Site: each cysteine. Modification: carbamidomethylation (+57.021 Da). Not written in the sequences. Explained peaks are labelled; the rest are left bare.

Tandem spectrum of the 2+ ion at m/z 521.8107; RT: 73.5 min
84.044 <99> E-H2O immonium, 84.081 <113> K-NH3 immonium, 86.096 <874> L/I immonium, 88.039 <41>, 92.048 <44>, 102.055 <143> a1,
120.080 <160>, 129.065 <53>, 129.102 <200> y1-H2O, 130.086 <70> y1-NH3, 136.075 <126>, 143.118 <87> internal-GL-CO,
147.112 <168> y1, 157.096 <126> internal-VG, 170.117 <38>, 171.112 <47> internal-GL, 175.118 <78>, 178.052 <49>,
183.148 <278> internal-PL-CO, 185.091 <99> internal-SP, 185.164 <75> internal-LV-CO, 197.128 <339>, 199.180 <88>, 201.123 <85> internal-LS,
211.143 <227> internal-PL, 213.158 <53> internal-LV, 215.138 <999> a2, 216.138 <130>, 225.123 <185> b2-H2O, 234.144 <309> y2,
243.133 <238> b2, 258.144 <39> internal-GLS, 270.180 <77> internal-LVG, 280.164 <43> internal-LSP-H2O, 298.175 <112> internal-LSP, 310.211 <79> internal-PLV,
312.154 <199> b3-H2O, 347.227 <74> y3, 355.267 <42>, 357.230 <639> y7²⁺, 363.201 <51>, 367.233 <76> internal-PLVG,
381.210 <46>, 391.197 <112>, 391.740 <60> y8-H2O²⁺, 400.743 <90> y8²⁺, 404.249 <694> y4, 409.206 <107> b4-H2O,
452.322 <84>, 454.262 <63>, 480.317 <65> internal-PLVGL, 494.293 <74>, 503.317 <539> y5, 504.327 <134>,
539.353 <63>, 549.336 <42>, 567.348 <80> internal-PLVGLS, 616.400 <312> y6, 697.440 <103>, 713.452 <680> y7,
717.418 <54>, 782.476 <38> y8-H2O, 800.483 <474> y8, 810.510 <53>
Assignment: ELSPLVGLSK
Assignment confidence: 99%
PTMs: none
Chemical formula: C47H83N11O15
Mass error: -0.2 ppm
Matched intensity: 81%
Bond coverage: 8 of 9
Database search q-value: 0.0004
Residues the ladder does not order: E1-L2

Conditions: enzyme=trypsin. These are HCD spectra acquired on Q Exactive.